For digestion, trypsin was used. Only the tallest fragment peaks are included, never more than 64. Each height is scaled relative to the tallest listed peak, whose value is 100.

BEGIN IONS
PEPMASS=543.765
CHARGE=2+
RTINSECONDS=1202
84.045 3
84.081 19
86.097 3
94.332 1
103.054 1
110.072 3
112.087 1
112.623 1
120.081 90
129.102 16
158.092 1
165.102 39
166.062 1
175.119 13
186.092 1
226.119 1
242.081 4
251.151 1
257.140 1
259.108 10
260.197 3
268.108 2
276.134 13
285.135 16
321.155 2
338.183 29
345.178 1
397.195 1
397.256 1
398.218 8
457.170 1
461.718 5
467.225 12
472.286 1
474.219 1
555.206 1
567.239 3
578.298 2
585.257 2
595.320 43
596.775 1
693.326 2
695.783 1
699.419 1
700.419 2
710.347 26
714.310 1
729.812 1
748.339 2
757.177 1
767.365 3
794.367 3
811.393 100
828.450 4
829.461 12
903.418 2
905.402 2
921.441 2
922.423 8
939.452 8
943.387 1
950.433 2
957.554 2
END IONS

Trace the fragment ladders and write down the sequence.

Precursor at m/z 543.765 and 2+, hence neutral mass 1085.515 Da.

The y series goes from the C-terminus, and its starting value is water plus a proton (19.018):
y1 175.119: +156.101 = R
y2 338.183: +163.064 = Y
y3 467.225: +129.042 = E
y4 595.320: +128.095 = K
y5 710.347: +115.027 = D
y6 811.393: +101.046 = T
y7 939.452: +128.059 = Q
Delta mass, final y ion to intact peptide (MH+): 147.07 = F

The peptide in the match is FQTDKEYR, at 1085.514 Da by calculation.

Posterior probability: 99%
Ion assignments: [(811.393, "y6"), (120.081, "imm F"), (595.320, "y4"), (338.183, "y2"), (710.347, "y5"), (84.081, "imm K-NH3"), (276.134, "b2"), (175.119, "y1"), (467.225, "y3"), (259.108, "b2-NH3"), (939.452, "y7"), (922.423, "y7-NH3"), (461.718, "y7-NH3++"), (84.045, "imm E-H2O"), (794.367, "y6-NH3"), (693.326, "y5-NH3"), (321.155, "y2-NH3"), (921.441, "y7-H2O"), (578.298, "y4-NH3"), (158.092, "y1-NH3"), (474.219, "int(TDKE)"), (397.195, "y6-H2O++"), (112.087, "imm R-NH3"), (345.178, "int(TDK)")]